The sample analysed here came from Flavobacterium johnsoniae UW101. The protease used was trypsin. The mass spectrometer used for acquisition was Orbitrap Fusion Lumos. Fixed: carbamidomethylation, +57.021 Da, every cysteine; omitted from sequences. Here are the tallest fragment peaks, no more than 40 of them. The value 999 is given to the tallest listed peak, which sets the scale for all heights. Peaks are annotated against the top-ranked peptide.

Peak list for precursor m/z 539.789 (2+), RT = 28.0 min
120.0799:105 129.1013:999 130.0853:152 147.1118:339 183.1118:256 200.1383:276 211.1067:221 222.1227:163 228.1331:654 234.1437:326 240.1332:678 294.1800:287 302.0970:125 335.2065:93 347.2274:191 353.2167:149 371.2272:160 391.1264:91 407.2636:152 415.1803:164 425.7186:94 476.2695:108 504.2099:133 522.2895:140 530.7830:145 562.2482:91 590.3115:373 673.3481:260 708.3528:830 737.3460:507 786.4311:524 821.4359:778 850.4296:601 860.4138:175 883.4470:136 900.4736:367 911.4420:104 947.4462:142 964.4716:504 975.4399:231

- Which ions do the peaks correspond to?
  147.11: y1, 294.18: y2, 407.26: y3, 522.29: y4, 708.35: y6, 821.44: y7, 371.23: b3, 129.10: y1-H2O, 130.09: y1-NH3, 240.13: b2-H2O, 353.22: b3-H2O, 530.78: p-H2O 2+, 302.10: internal GED, 415.18: internal IGED, 120.08: imm(F)

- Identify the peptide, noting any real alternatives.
    EKIGEDLFK | high
Likely co-fragmented peptide: INLM(ox)NELSK/2 at m/z 539.28, with 228.13: b2, 234.14: y2, 347.23: y3, 476.27: y4, 590.31: y5, 737.35: y6, 850.43: y7, 964.47: y8